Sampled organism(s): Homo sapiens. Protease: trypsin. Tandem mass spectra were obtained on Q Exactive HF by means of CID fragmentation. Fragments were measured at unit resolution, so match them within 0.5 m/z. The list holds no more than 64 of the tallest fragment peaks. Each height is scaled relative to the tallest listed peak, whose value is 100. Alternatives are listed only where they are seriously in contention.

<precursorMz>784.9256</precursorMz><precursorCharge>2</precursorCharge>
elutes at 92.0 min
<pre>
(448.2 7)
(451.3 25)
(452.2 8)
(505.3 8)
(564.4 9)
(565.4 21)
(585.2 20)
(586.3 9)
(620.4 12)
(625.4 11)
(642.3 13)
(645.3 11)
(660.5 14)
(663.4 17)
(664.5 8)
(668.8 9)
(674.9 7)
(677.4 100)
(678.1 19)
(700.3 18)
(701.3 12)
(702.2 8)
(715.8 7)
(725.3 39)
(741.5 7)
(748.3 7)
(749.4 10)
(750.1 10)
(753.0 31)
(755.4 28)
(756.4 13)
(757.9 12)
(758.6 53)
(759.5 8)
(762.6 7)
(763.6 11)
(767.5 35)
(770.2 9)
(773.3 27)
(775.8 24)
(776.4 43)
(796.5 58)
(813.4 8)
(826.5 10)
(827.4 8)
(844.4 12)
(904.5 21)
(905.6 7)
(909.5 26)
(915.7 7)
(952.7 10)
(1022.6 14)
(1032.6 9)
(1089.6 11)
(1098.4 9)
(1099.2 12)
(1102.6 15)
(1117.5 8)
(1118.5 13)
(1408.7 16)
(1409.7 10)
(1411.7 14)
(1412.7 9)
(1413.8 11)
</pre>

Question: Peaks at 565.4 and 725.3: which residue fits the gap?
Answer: With a residue mass of 160.0, cysteine (C) with carbamidomethylation matches the gap of 159.9.

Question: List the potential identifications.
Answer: NTPSFLIAC(cam)NK(tmtpro) - confident

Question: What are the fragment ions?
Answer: y1 451.3 | y1+i 452.2 | y2 565.4 | b6-H2O 642.3 | y9²⁺ 677.4 | y3 725.3 | b7-H2O 755.4 | b7 773.3 | p-H2O²⁺ 775.8 | y4 796.5 | b8-H2O 826.5 | b8 844.4 | y5 909.5 | y6 1022.6 | b10 1118.5

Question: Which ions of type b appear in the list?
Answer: b7, b8 and b10.

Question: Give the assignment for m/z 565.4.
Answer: Assignment for m/z 565.4: y2, i.e. the last 2 residues (NK), charge 1+.

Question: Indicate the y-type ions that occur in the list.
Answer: y1, y2, y3, y4, y5, y6 and y9.